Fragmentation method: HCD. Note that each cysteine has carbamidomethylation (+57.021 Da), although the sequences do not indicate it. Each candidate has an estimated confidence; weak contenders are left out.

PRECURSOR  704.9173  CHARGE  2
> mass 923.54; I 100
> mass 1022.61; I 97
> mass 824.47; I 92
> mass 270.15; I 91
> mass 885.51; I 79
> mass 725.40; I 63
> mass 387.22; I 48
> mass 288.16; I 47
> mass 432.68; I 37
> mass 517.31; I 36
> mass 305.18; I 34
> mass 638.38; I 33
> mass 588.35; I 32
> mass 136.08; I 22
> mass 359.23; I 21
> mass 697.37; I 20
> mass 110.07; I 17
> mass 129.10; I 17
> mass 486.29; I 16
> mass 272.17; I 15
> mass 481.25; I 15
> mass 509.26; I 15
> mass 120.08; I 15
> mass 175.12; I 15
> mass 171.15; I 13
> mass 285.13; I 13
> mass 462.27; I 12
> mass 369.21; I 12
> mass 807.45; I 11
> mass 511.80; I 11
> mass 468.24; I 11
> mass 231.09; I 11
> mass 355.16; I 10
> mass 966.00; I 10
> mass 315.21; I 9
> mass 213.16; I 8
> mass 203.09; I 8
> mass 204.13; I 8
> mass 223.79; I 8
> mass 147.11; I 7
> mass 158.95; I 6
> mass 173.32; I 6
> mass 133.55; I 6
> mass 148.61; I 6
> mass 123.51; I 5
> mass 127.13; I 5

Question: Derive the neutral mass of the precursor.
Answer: From (m/z − 1.00728) × 2 we get 1407.820 Da.

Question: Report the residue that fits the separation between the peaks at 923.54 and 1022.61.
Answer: The spacing of 99.07 matches valine (V), whose residue mass is 99.07.

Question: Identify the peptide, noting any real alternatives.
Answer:
1. SSLVVVVSHTKPR: 99%

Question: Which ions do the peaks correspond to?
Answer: immonium H at 110.07, y1 at 175.12, internal-LV at 213.16, b3-H2O at 270.15, y2 at 272.17, b3 at 288.16, a4 at 359.23, b4-H2O at 369.21, b4 at 387.22, y8(2+) at 462.27, b5 at 486.29, y5 at 638.38, y6 at 725.40, y7-NH3 at 807.45, y7 at 824.47, y8 at 923.54, y9 at 1022.61